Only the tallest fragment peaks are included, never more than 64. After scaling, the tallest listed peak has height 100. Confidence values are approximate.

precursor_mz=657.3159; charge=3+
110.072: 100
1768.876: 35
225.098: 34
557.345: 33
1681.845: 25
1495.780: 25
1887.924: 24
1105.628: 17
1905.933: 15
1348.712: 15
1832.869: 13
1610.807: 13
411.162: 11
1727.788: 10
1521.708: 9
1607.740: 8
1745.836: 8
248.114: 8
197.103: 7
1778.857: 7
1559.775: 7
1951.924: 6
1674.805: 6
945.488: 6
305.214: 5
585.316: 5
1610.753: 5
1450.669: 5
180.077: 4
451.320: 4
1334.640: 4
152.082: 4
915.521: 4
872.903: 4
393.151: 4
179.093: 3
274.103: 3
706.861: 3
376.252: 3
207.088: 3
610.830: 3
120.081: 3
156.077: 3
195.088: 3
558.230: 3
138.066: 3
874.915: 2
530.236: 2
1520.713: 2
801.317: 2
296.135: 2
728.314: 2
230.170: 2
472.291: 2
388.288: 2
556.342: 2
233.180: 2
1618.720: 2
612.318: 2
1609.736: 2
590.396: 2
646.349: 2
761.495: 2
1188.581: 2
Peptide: HSADFGADSQEAM[+15.9949]RK[+304.2071]
Confidence: 99%
Modifications: oxidation on M13 and a TMTpro tag on K15 | Formula: C75[13C]7H129N23[15N]2O29S | Precursor error: -1.3 ppm | Bonds covered: 7 of 14 | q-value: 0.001 | Neutral mass: 1968.926 Da
Assigned peaks: 110.072 (immonium H), 120.081 (immonium F), 197.103 (a2), 207.088 (b2-H2O), 225.098 (b2), 274.103 (internal SAD), 296.135 (b3), 305.214 (whole tag), 393.151 (b4-H2O), 411.162 (b4), 451.320 (y1), 530.236 (a5), 558.230 (b5), 585.316 (y7 2+), 590.396 (y2-NH3), 706.861 (y10 2+), 761.495 (y4-CH4SO), 801.317 (b8), 1105.628 (y7-CH4SO), 1348.712 (y10-CH4SO), 1495.780 (y11-CH4SO), 1559.775 (y11), 1610.807 (y12-CH4SO), 1674.805 (y12), 1681.845 (y13-CH4SO), 1745.836 (y13), 1768.876 (y14-CH4SO), 1832.869 (y14)

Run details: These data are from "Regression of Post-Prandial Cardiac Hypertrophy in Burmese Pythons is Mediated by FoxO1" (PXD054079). Organism of origin: Python bivittatus. Sample conditions: material: heart ventricle tissue; mixed: pooled feeding timepoints (TMT multiplex). For digestion, trypsin was used. Analysis was carried out on Q Exactive HF-X. Note that fragments of known charge are reported as if singly charged.